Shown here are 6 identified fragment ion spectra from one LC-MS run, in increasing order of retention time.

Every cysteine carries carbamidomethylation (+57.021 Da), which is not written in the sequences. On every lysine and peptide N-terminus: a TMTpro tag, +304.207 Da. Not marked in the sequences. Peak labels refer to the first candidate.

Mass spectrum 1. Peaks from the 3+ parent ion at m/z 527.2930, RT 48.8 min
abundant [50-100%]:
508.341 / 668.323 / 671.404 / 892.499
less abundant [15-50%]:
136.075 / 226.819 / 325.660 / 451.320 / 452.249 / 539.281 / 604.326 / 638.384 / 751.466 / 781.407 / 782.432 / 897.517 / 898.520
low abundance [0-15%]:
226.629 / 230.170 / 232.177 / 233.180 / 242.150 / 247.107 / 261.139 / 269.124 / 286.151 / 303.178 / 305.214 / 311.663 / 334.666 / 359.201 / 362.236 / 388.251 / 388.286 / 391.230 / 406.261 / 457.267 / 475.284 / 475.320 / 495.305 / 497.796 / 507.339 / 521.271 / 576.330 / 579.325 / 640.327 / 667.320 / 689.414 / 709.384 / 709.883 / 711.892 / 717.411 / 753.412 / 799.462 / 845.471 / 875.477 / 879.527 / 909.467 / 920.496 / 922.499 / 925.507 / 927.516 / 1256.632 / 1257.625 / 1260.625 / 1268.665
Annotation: Imm-Y at 136.075, internal LQ at 242.150, cleaved tag at 305.214, y1 at 451.320, b1 at 452.249, b2-CH4SO at 475.284, y2 at 508.341, b2-H2O at 521.271, b2 at 539.281, b3-CH4SO at 604.326, a3 at 640.327, b3 at 668.323, y3 at 671.404, b4-CH4SO at 717.411, a4 at 753.412, b4 at 781.407, y4-NH3 at 782.432, y4 at 799.462, b5-CH4SO at 845.471, b5 at 909.467
Leading candidate: M(ox)SELQYGK (confidence 99%)
Modified residues: oxidation on M1; Precursor error: -0.1 ppm; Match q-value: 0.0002

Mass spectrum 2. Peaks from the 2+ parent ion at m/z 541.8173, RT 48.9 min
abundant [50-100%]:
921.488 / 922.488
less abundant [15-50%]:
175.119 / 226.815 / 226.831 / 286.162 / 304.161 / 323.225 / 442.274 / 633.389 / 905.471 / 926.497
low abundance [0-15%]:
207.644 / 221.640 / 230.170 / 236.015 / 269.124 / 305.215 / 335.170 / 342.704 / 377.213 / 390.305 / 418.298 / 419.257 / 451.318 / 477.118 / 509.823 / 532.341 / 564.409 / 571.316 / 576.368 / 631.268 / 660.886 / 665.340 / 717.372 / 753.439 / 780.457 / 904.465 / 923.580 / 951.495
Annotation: y1 at 175.119, cleaved tag at 305.215, a1 at 390.305, b1 at 418.298, b3 at 576.368, b4 at 633.389, y6 at 665.340, b5 at 780.457
Leading candidate: ISAGFQR (confidence 90%)
Modified residues: only the fixed ones; Precursor error: -0.4 ppm; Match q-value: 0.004

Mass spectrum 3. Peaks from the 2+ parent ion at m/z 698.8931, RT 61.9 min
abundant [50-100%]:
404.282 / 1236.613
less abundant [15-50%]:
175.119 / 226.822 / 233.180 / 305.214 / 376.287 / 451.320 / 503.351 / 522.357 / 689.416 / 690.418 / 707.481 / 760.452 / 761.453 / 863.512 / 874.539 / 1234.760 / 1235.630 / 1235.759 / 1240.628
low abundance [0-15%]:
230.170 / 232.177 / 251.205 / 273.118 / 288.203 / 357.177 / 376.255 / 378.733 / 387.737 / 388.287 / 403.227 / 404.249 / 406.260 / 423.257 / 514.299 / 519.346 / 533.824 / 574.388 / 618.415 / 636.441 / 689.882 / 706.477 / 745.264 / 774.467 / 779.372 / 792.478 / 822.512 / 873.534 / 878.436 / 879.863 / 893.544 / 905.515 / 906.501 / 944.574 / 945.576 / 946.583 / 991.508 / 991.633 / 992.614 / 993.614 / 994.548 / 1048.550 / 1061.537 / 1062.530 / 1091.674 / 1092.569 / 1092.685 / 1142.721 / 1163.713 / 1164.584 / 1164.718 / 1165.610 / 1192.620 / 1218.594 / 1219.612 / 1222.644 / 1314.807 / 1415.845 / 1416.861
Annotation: y1 at 175.119, y2-NH3 at 273.118, cleaved tag at 305.214, y3 at 403.227, b1 at 406.260, b2 at 519.346, b3 at 618.415, p-H2O 2+ at 689.882, b5-H2O at 774.467, y7 at 779.372, b5 at 792.478, b6 at 863.512, y8 at 878.436, y9 at 991.508, b7 at 994.548, b9 at 1222.644
Leading candidate: TLVSSAMIDR (confidence 90%)
Modified residues: only the fixed ones; Precursor error: +0.0 ppm; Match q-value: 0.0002
Likely co-fragmented peptide: VVADAIAK/2 at m/z 697.95, with y1 at 451.320, b2 at 503.351, y2 at 522.357, b3 at 574.388, b4 at 689.416, y4 at 706.477, b5 at 760.452, b6 at 873.534, b7 at 944.574

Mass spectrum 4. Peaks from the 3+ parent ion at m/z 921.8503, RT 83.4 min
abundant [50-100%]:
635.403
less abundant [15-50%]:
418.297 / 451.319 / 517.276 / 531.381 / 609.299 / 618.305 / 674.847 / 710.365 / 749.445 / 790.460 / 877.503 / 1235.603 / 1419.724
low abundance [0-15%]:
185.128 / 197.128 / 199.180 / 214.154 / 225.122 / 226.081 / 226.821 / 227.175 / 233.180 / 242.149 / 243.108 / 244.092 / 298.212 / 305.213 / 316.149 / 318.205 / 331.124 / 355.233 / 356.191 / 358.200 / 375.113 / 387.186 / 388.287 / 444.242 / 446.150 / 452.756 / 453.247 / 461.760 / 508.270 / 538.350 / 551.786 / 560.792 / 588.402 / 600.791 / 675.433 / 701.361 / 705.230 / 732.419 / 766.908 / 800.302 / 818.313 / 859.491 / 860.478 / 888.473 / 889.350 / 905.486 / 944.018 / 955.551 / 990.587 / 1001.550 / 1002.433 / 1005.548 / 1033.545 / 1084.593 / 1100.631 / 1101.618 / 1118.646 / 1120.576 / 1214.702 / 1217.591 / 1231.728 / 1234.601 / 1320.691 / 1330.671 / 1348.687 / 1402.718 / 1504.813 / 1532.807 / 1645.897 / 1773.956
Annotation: internal IA at 185.128, internal LL-CO at 199.180, internal LQ-CO at 214.154, internal LL at 227.175, internal LQ at 242.149, internal QN at 243.108, internal DQ at 244.092, internal IAL at 298.212, cleaved tag at 305.213, internal SDI at 316.149, y3 2+ at 318.205, internal DQS at 331.124, internal LLQ at 355.233, internal IQN at 356.191, internal GSDD at 375.113, internal SDIA at 387.186, b1 at 418.297, internal SDDQ at 446.150, y1 at 451.319, internal IQNP at 453.247, b2 at 531.381, y2 at 538.350, b3 at 588.402, y3 at 635.403, b4 at 675.433, y4-NH3 at 732.419, y4 at 749.445, b5 at 790.460, y5-H2O at 859.491, y5-NH3 at 860.478, y5 at 877.503, b6 at 905.486, y6 at 990.587, a7 at 1005.548, b7 at 1033.545, y7-H2O at 1100.631, y7-NH3 at 1101.618, y7 at 1118.646, b8 at 1120.576, y8-NH3 at 1214.702, b9-H2O at 1217.591, y8 at 1231.728, b9 at 1235.603, a10 at 1320.691, b10-H2O at 1330.671, b10 at 1348.687, b11 at 1419.724, a12 at 1504.813, b12 at 1532.807, b13 at 1645.897, b14 at 1773.956
Leading candidate: LIGSDDQSDIALLQIQNPSK (confidence 99%)
Modified residues: only the fixed ones; Precursor error: -0.7 ppm; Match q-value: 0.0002

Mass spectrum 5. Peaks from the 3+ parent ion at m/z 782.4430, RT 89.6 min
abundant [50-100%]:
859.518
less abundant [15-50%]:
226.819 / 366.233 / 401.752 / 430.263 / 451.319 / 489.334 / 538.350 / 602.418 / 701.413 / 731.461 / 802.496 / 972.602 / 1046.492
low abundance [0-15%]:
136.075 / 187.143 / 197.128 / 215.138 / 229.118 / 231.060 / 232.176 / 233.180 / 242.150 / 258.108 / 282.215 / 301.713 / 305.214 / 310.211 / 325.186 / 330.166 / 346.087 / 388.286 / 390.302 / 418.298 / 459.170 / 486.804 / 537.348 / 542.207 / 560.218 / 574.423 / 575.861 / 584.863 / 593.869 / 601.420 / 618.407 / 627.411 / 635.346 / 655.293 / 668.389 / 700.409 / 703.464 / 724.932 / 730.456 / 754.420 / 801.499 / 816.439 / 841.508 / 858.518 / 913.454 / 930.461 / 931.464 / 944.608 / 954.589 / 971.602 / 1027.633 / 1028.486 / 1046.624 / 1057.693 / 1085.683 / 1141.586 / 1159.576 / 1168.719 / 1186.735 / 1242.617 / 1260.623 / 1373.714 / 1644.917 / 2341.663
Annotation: Imm-Y at 136.075, internal LT-CO at 187.143, internal LT-H2O at 197.128, internal LT at 215.138, internal LD at 229.118, internal DD at 231.060, internal AGL at 242.150, internal EAG at 258.108, cleaved tag at 305.214, internal TLD at 330.166, internal DDD at 346.087, a1 at 390.302, b1 at 418.298, y1 at 451.319, internal LDDD at 459.170, b2 at 489.334, y2 at 538.350, a3 at 574.423, b3 at 602.418, y3 at 701.413, a4 at 703.464, b4 at 731.461, b5 at 802.496, y4 at 816.439, b6-H2O at 841.508, b6 at 859.518, y5-H2O at 913.454, y5 at 931.464, a7 at 944.608, b7-H2O at 954.589, b7 at 972.602, y6-H2O at 1028.486, y6 at 1046.492, a8 at 1057.693, b8 at 1085.683, y7 at 1159.576, b9-H2O at 1168.719, b9 at 1186.735, y8-H2O at 1242.617, y8 at 1260.623, y9 at 1373.714
Leading candidate: LALEAGLLTLDDDYSK (confidence 99%)
Modified residues: only the fixed ones; Precursor error: +2.1 ppm; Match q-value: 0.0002

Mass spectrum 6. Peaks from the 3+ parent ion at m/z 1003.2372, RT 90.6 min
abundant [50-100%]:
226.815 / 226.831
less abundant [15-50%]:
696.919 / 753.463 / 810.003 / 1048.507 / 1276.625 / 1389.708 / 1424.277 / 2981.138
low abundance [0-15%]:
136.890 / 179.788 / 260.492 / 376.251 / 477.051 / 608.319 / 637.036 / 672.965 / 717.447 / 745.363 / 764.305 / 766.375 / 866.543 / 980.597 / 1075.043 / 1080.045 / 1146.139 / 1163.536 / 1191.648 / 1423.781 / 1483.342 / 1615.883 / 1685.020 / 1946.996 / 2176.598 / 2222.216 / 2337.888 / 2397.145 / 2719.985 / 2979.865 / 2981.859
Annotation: b1 at 376.251, b7 2+ at 696.919, b4 at 717.447, b8 2+ at 753.463, b9 2+ at 810.003, b10 2+ at 866.543, b12 2+ at 980.597, y10 at 1048.507, y18 2+ at 1146.139, y11 at 1163.536, y12 at 1276.625, y13 at 1389.708, y15 at 1615.883
Leading candidate: ALLDKQDILLLDGAMATELEAR (confidence 90%)
Modified residues: only the fixed ones; Precursor error: -0.8 ppm; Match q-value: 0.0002

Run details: Enzymatic digestion was performed using trypsin. Data were collected on Orbitrap Fusion Lumos.